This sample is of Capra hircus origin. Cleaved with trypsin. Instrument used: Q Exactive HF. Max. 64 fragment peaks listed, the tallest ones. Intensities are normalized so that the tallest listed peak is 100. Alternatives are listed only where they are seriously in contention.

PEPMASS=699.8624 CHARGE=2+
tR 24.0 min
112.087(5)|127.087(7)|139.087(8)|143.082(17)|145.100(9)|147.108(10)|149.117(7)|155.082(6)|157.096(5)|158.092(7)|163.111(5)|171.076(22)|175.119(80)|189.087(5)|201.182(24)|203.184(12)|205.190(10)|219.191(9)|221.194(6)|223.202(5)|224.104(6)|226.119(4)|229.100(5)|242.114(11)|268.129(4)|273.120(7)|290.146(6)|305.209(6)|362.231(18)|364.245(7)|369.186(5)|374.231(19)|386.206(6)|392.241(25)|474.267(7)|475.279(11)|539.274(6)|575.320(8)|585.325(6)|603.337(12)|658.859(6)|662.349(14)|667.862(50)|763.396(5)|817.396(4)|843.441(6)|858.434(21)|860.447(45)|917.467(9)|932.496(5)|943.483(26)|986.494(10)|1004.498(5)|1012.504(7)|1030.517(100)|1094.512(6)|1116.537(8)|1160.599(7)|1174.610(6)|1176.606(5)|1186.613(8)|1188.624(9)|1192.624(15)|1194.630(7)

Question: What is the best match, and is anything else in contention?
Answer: [+304.2054]-SM[+15.9949]PTSTALDR (confident, 99%)

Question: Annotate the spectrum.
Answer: {"175.119": "y1", "290.146": "y2", "474.267": "y4", "575.320": "y5", "662.349": "y6", "763.396": "y7", "860.447": "y8", "392.241": "b1", "539.274": "b2", "158.092": "y1-NH3", "273.120": "y2-NH3", "386.206": "y3-NH3", "943.483": "y9-CH4SO", "475.279": "b2-CH4SO", "932.496": "b7-CH4SO", "364.245": "a1", "667.862": "p-CH4SO++", "112.087": "immonium R-NH3"}

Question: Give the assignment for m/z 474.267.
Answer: m/z 474.267 is due to y4, that is, the last 4 residues (ALDR), charge 1+.

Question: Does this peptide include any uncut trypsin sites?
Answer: No.

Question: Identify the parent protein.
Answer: Phosphoglucomutase 5 (PGM5, A0A452DT03), residues 339 to 348; number of other genes with the same peptide: 1.